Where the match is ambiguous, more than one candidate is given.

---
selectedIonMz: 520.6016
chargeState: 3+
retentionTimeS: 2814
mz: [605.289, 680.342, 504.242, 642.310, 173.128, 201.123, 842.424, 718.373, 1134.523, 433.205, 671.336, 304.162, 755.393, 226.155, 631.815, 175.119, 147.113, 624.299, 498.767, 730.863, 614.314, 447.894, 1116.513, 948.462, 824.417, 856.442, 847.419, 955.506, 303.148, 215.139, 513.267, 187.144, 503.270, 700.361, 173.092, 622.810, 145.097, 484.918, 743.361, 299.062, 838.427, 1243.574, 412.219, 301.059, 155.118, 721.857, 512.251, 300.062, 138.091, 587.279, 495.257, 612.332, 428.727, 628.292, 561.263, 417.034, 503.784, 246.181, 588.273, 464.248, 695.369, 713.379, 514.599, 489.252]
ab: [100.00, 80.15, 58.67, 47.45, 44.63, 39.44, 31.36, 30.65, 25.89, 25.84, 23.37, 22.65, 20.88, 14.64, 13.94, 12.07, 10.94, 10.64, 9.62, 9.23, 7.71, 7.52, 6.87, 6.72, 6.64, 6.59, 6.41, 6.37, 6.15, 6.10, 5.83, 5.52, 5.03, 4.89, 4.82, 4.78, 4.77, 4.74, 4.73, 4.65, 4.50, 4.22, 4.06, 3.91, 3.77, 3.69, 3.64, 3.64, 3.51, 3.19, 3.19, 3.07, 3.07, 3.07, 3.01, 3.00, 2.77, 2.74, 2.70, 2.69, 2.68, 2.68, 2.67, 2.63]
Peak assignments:
175.119	y1
304.162	y2
433.205	y3
504.242	y4
605.289	y5
303.148	y5++
718.373	y6
847.419	y7
948.462	y8
1134.523	y10
631.815	y11++
680.342	y12++
730.863	y13++
201.123	b2
612.332	b6
713.379	b7
842.424	b8
955.506	b9
587.279	y5-H2O
700.361	y6-H2O
1116.513	y10-H2O
622.810	y11-H2O++
671.336	y12-H2O++
721.857	y13-H2O++
695.369	b7-H2O
824.417	b8-H2O
173.128	a2
514.599	precursor-H2O+++
145.097	internal TA-CO
173.092	internal TA
187.144	internal LT-CO
215.139	internal LT
226.155	internal PK
412.219	internal PKGE
513.267	internal PKGET
642.310	internal PKGETE
Peptide: VTPKGETELTAEER (prob. 99%)
Theoretical neutral mass: 1558.7839 Da; Precursor error: -0.6 ppm; Measured neutral mass: 1558.783 Da; Residues whose order the peaks leave open: G5-E6

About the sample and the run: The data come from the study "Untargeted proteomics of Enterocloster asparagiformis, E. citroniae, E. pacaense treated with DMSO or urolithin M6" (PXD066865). The digest was prepared with trypsin. MS instrument: Orbitrap Fusion.